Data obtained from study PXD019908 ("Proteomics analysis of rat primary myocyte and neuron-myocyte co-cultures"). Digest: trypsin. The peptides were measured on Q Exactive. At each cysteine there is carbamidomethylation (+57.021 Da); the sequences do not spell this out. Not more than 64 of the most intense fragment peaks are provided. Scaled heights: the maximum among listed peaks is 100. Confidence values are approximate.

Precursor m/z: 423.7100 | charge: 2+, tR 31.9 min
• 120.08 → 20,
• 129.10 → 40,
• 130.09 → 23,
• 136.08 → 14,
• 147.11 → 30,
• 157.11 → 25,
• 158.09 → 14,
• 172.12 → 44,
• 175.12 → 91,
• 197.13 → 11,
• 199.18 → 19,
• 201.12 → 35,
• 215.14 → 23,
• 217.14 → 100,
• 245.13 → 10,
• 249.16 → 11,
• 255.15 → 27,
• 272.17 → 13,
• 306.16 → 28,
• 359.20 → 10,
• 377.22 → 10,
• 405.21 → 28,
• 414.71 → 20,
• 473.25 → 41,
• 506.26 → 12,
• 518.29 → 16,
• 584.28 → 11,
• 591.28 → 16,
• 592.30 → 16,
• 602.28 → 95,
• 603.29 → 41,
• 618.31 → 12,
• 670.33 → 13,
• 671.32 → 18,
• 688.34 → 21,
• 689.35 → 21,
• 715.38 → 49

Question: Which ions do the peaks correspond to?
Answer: 217.14 = a2, 602.28 = y5, 175.12 = y1, 715.38 = y6, 473.25 = y4, 255.15 = y2-NH3, 157.11 = y1-H2O, 158.09 = y1-NH3, 272.17 = y2, 584.28 = y5-H2O, 359.20 = y3, 245.13 = b2

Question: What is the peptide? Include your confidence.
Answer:
1. MLENSPR 99%

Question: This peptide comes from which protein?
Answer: Pyridoxal-dependent decarboxylase domain-containing protein 1 (Pdxdc1, A0A1W2Q6L1), residues 26 to 32.

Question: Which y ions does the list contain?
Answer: y1, y2, y3, y4, y5 and y6.